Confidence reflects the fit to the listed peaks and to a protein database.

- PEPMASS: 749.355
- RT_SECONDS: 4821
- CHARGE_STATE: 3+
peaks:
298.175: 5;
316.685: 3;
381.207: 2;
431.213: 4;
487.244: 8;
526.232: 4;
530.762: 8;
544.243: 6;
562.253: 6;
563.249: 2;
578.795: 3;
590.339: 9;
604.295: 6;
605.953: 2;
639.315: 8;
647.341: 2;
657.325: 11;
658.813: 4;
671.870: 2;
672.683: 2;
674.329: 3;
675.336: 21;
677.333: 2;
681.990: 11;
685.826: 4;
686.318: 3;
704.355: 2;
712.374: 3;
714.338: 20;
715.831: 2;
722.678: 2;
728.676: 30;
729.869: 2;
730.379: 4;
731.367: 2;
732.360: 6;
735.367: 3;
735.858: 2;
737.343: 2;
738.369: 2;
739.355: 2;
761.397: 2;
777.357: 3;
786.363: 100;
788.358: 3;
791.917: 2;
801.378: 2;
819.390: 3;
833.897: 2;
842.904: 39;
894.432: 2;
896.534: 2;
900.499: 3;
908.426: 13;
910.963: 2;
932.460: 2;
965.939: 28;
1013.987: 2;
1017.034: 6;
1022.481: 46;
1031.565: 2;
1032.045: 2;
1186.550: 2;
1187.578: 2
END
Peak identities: y5^2 = 316.685; y6 = 761.397; y6^2 = 381.207; y8^2 = 487.244; y9^2 = 530.762; y10^2 = 604.295; y11^2 = 685.826; y12^2 = 714.338; y14^2 = 786.363; y15^2 = 842.904; y16^2 = 908.426; y17^2 = 965.939; y18^2 = 1022.481; y18^3 = 681.990; b4 = 431.213; b5 = 562.253; b6 = 675.336; b7 = 732.360; b8 = 819.390; b11 = 1186.550; y14-H2O^2 = 777.357; y15-H2O^2 = 833.897; b3-H2O = 298.175; b5-H2O = 544.243; b6-H2O = 657.325; b8-H2O = 801.378; a6 = 647.341
Best match: TTLDMIGSGYFSPDEPGRFR - 99%
Mods: none; Matched intensity: 74%; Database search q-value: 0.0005; Stretches of unproven order: P13-D14, P16-R20

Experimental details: The sample: organism: acid mine drainage microbial community; material: biofilm; time: time point 0; setting: laboratory bioreactor, 40 °C, aerobic. Proteolytic enzyme: trypsin. Fragmentation by CID; spectra measured on LTQ Orbitrap Velos.